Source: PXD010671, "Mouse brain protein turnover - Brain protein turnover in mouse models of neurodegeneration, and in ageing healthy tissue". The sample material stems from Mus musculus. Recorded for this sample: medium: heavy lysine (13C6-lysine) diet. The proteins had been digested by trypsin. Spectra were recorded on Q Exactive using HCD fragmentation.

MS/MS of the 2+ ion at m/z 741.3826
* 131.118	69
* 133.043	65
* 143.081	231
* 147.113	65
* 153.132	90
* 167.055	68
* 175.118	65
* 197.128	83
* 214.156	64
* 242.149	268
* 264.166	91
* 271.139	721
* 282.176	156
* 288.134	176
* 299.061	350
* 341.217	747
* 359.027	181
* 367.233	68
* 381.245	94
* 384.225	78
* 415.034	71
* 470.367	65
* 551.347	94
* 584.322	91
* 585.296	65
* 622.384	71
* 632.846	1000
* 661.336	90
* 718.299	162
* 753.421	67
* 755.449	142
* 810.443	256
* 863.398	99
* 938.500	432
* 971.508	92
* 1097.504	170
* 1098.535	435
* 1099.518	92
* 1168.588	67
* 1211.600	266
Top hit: AAQLC[+57.0215]GAGMAAVVEK[+6.0201]
Assignment confidence: high, 99%
Not ruled out: none
Elemental formula: C55[13C]6H106N18O20S2
Intensity explained: 57%
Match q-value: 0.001
Taxon: Mus musculus
Residues whose order the peaks leave open: G6-A7, A11-V12
Matched peaks: int. AAVV at 341.217, b3 at 271.139, y11 at 1098.535, y10 at 938.500, int. QL at 242.149, y12 at 1211.600, y8 at 810.443, b2 at 143.081, y2 at 282.176, y3 at 381.245, y5 at 551.347, y2-H2O at 264.166, y1 at 153.132, y13-H2O++ at 661.336, b4 at 384.225, y6 at 622.384, y7 at 753.421, imm C(cam) at 133.043, int. QL-CO at 214.156